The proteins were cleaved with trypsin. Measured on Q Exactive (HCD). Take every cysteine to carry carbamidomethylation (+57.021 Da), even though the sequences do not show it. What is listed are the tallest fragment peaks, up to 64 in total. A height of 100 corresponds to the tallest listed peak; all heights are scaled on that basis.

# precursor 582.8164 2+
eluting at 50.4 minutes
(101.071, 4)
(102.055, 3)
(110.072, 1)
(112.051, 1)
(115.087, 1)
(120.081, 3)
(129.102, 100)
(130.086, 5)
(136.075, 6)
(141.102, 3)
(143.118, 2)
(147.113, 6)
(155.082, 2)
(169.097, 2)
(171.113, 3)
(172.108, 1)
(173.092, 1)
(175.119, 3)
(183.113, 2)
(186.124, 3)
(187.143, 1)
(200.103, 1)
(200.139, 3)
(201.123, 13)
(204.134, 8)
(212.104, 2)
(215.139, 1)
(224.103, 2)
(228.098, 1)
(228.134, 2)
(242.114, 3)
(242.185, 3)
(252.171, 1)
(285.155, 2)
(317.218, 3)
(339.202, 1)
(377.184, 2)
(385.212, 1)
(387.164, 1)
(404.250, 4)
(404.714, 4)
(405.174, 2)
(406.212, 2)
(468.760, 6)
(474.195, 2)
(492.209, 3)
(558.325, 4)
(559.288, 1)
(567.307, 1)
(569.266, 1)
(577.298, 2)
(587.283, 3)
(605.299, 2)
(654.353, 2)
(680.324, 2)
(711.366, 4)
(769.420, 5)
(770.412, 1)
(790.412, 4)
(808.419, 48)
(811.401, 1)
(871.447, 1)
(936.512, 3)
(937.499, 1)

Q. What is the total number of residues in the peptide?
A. The peptide is 11 residues long.

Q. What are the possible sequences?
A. DLKPGSYSLGK - 99%

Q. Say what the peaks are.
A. 129.102 = y1-H2O; 808.419 = y8; 201.123 = a2; 204.134 = y2; 147.113 = y1; 468.760 = y9++; 136.075 = imm Y; 130.086 = y1-NH3; 404.714 = y8++; 404.250 = y4; 711.366 = y7; 790.412 = y8-H2O; 936.512 = y9; 242.114 = internal-PGS; 317.218 = y3; 186.124 = y2-H2O; 492.209 = internal-PGSYS; 405.174 = internal-PGSY; 224.103 = internal-PGS-H2O; 339.202 = b3-H2O

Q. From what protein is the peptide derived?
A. 33kDa oxygen evolving protein of photosystem II (D9Q98_002581, A0A9D4TTL9), residues 92 to 102.

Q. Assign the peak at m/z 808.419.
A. m/z 808.419: y8, the last 8 residues (PGSYSLGK), charge 1+.

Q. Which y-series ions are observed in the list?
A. y1, y2, y3, y4, y7, y8 and y9.

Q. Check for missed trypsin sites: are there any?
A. Missed sites: 0.